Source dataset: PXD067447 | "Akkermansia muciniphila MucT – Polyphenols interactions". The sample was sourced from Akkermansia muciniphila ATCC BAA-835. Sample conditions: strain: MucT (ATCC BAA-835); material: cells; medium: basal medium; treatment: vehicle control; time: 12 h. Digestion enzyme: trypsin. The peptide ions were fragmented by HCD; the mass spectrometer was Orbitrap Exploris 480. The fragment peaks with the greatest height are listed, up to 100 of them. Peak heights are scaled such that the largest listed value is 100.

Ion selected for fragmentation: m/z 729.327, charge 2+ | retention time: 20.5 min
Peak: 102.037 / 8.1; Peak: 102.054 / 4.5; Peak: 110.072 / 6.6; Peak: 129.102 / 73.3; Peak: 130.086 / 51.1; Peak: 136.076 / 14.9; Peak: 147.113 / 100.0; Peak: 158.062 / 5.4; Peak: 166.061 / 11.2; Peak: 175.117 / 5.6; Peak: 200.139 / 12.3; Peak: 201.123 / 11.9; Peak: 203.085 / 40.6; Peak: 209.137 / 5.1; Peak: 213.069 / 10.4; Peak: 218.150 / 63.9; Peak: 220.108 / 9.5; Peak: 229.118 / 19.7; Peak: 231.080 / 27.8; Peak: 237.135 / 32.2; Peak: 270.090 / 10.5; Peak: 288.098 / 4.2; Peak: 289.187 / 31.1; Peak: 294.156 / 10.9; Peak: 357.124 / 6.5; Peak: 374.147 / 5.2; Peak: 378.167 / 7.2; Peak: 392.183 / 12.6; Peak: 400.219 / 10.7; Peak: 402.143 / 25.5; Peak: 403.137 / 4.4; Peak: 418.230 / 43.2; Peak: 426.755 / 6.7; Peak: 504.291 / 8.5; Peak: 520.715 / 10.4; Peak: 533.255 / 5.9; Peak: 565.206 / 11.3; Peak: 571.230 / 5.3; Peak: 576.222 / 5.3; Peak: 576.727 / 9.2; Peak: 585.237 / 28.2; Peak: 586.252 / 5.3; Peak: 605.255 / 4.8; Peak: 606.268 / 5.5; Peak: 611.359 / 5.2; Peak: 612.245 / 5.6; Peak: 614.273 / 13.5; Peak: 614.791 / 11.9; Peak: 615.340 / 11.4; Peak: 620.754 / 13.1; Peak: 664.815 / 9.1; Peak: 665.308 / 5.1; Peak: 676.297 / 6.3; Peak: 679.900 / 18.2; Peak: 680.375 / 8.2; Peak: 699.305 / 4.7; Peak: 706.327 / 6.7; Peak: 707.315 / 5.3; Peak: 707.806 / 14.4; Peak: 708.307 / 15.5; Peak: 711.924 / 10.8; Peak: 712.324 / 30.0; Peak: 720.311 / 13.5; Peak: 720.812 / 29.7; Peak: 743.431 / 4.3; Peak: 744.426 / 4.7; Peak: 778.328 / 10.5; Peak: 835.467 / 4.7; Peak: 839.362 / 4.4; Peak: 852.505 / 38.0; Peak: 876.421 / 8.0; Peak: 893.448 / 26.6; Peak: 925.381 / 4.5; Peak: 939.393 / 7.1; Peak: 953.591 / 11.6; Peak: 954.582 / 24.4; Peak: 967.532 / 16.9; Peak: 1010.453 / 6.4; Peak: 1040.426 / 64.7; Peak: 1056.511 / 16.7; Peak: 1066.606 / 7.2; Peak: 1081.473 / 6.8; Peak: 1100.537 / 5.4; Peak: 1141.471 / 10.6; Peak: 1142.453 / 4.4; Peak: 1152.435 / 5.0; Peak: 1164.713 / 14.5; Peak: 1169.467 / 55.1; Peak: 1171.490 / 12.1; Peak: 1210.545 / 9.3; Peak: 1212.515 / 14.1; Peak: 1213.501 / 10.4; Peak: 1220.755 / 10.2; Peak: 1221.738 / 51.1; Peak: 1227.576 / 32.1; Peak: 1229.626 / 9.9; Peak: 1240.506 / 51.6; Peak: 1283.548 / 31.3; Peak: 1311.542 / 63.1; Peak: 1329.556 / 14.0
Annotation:
mz,ion
147.113,y1+ +K
218.150,y2+ +A
289.187,y3+ +A
418.230,y4+ +E
533.255,y5+ +D
893.448,y8+ +GRF
1056.511,y9+ +Y
1227.576,y11+ +GN
664.815,y12++ +T
231.080,b2+ +(+26)-CT
288.098,b3+ +G
402.143,b4+ +N
565.206,b5+ +Y
778.328,b7+ +GR
1040.426,b9+ +FD
520.715,b9++
1169.467,b10+ +E
585.237,b10++
1240.506,b11+ +A
620.754,b11++
1311.542,b12+ +A
129.102,y1-H2O+
130.086,y1-NH3+
200.139,y2-H2O+
201.123,y2-NH3+
400.219,y4-H2O+
876.421,y8-NH3+
1210.545,y11-NH3+
213.069,b2-H2O+
270.090,b3-H2O+
1152.435,b10-NH3+
576.727,b10-NH3++
612.245,b11-NH3++
102.037,a1+
203.085,a2+
374.147,a4+
1141.471,a10+
1212.515,a11+
1283.548,a12+
720.812,precursor-NH3++
102.054,immonium E
136.076,immonium Y
Shortlist:
1) (+26)-CTGNYGRFDEAAK | 85%
Monoisotopic mass: 1456.6405 Da
Bond coverage: 11 of 12
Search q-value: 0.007
Source protein: NIF system FeS cluster assembly NifU N-terminal domain-containing protein (Amuc_1902, B2UNK0)
Residues: 211-223
Order taken from the database: G6-R7